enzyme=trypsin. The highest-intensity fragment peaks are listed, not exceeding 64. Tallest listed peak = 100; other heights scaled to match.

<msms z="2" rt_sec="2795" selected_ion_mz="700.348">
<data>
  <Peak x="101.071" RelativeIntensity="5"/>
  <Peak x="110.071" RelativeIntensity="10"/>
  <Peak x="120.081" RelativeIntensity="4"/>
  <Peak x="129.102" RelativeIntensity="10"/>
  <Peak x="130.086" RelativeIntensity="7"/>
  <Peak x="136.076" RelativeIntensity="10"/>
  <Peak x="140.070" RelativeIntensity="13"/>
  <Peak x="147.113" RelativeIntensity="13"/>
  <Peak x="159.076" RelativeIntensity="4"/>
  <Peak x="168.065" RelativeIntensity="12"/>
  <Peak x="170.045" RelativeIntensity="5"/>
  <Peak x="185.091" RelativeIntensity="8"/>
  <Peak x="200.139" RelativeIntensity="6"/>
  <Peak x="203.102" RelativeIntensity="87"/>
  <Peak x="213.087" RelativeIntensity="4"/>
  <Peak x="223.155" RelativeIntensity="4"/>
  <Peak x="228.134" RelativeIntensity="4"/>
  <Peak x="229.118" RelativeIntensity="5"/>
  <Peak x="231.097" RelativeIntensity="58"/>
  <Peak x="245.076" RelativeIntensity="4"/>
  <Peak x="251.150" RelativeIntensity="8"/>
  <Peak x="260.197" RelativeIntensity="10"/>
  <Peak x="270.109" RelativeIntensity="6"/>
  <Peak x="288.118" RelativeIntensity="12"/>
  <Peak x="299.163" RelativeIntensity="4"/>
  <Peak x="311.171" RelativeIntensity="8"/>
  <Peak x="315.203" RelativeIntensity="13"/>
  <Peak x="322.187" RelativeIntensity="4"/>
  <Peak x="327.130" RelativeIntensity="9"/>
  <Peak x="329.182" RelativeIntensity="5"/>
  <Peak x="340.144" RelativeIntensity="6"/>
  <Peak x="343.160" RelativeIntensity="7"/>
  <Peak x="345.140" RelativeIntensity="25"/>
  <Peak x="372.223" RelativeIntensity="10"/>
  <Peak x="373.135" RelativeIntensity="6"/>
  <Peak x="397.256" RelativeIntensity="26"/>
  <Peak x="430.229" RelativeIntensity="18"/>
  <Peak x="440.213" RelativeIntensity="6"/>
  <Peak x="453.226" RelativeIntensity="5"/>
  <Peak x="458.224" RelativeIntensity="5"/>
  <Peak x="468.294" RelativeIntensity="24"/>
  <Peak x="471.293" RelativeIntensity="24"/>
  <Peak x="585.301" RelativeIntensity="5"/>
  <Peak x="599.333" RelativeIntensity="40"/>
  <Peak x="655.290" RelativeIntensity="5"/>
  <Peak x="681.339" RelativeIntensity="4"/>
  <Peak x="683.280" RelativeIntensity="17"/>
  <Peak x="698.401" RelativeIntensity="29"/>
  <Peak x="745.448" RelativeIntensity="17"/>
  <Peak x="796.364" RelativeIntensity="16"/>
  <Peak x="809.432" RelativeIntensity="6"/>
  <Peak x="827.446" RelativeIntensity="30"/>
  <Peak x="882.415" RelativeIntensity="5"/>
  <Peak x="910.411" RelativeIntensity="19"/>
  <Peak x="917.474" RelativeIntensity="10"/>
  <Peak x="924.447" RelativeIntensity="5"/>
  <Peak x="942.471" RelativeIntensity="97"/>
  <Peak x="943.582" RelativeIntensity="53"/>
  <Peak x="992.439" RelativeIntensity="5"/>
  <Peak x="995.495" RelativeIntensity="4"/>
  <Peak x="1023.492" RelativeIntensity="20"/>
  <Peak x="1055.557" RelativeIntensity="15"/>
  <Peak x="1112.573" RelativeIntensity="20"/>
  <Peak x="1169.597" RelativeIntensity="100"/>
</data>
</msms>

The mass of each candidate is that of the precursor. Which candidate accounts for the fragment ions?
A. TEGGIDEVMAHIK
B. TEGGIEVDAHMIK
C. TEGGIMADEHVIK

Candidate A.

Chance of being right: 99%
Labelled peaks: y11 1169.597; y8 942.471; a2 203.102; b2 231.097; y5 599.333; y7 827.446; y6 698.401; y3 397.256; b4 345.140; y4 468.294; y10 1112.573; a5 430.229; y9 1055.557; y1 147.113; b3 288.118; y1-H2O 129.102; y2 260.197; immonium H 110.071; b4-H2O 327.130; int(HI) 251.150; int(GGID) 343.160; y1-NH3 130.086; int(MAH) 340.144; y7-H2O 809.432; b5-H2O 440.213; b3-H2O 270.109; int(MAHI) 453.226; y11++ 585.301; b5 458.224; int(ID) 229.118; int(DE) 245.076; int(HI-CO) 223.155; b2-H2O 213.087; int(GGI) 228.134; int(AHI) 322.187